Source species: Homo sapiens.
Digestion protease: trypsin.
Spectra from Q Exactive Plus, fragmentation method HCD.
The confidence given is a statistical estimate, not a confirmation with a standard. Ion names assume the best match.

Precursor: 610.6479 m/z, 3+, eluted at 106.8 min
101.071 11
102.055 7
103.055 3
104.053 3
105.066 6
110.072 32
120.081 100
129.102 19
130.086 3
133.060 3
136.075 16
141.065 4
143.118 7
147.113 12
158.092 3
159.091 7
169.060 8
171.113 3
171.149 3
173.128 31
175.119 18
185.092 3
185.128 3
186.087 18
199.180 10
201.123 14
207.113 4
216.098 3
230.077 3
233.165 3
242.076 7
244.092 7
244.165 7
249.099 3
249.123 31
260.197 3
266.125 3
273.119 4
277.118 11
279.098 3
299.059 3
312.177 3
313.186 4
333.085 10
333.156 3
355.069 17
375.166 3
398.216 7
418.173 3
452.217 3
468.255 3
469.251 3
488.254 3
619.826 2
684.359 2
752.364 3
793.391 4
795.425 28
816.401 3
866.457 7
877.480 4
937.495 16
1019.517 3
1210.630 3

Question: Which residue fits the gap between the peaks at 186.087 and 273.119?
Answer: For a gap of 87.032, the match is serine (S), with residue mass 87.032.

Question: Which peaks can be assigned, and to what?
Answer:
- 175.119: y1+ +R
- 312.177: y2+ +H
- 795.425: y6+
- 398.216: y6++
- 866.457: y7+ +A
- 937.495: y8+ +A
- 469.251: y8++
- 1210.630: y11+ +SSV
- 186.087: b2+ +AN
- 273.119: b3+ +S
- 169.060: b2-NH3+
- 158.092: a2+
- 143.118: internal VA-CO
- 171.113: internal VA
- 173.128: internal TV-CO
- 185.092: internal PS
- 201.123: internal TV
- 249.123: internal FT
- 110.072: imm H
- 120.081: imm F
- 159.091: imm W

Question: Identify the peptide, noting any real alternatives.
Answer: ANSFTVSSVAAPSWLHR, near certain, 99%

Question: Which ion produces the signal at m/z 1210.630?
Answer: The annotation at m/z 1210.630 is y11+, which stands for the last 11 residues (SSVAAPSWLHR), charge 1+.

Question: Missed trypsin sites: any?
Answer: Zero missed sites.

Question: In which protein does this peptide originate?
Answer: Vigilin (HDLBP, Q00341), residues 361 to 377.

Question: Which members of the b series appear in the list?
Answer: b2 and b3.